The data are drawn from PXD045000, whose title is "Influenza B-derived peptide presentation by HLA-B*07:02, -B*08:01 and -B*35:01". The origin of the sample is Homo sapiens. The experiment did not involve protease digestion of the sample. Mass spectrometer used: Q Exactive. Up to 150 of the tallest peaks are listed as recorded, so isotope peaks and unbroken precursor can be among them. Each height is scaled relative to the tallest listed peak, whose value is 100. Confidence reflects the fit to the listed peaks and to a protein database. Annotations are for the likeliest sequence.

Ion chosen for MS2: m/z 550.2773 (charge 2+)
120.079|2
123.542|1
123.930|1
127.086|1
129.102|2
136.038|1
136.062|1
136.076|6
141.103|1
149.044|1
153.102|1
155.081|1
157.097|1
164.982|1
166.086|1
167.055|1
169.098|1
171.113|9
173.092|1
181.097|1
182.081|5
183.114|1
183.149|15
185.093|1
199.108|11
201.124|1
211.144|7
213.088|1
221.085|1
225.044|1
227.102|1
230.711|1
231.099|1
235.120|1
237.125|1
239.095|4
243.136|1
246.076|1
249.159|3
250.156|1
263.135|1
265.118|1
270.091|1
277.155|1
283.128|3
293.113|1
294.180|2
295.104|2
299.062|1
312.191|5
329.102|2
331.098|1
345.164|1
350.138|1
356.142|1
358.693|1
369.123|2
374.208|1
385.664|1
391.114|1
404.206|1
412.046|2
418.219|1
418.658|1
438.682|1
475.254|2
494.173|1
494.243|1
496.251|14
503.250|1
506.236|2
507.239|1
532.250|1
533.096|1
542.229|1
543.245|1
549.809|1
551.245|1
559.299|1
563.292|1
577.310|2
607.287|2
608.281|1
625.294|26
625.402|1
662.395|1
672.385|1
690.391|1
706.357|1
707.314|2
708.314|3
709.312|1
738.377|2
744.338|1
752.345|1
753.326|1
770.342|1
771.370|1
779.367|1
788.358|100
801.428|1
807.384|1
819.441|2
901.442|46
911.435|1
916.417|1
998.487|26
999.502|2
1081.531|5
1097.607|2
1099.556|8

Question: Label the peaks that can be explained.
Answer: y1 (182.081); y2 (283.128); y4 (496.251); y5 (625.294); y6 (788.358); y7 (901.442); y8 (998.487); b2 (199.108); b3 (312.191); b4 (475.254); y2-H2O (265.118); y5-H2O (607.287); y6-H2O (770.342); b2-H2O (181.097); b3-H2O (294.180); a2 (171.113); int PI-CO (183.149); int PI (211.144); int IY-CO (249.159); int IY (277.155); int YE (293.113); int YEG (350.138); int PIY (374.208); int PIYE (503.250); int YEGR (506.236); immonium Y (136.076); int YEGR M+1 (507.239)

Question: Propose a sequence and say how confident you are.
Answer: TPIYEGRTY - confident